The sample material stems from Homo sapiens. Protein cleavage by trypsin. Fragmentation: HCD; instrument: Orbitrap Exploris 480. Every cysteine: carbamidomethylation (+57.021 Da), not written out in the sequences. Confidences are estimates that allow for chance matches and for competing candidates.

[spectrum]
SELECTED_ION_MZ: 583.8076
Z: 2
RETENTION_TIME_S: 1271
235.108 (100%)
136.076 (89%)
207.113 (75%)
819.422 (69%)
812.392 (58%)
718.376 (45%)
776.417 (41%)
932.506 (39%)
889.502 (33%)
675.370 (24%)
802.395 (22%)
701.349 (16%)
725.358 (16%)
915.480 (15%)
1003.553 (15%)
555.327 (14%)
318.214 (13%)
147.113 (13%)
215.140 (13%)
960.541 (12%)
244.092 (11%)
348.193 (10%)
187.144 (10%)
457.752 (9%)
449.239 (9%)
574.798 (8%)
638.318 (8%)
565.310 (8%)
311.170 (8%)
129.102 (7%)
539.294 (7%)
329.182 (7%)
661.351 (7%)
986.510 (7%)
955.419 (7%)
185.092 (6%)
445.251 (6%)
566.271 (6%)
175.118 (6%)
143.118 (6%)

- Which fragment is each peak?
  147.113 is y1, 318.214 is y2, 661.351 is y5, 718.376 is y6, 819.422 is y7, 932.506 is y8, 1003.553 is y9, 235.108 is b2, 348.193 is b3, 449.239 is b4, 129.102 is y1-H2O, 701.349 is y6-NH3, 802.395 is y7-NH3, 915.480 is y8-NH3, 457.752 is y8-H2O(2+), 986.510 is y9-NH3, 207.113 is a2, 574.798 is parent-H2O(2+), 187.144 is internal-LT-CO, 215.140 is internal-LT, 136.076 is immonium Y

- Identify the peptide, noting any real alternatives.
  1. YALTGDEVK[+43.0058]K (0.90)

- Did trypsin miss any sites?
  No site was missed.

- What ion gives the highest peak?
  What appears at m/z 235.108 is b2, namely the first 2 residues (YA), charge 1+.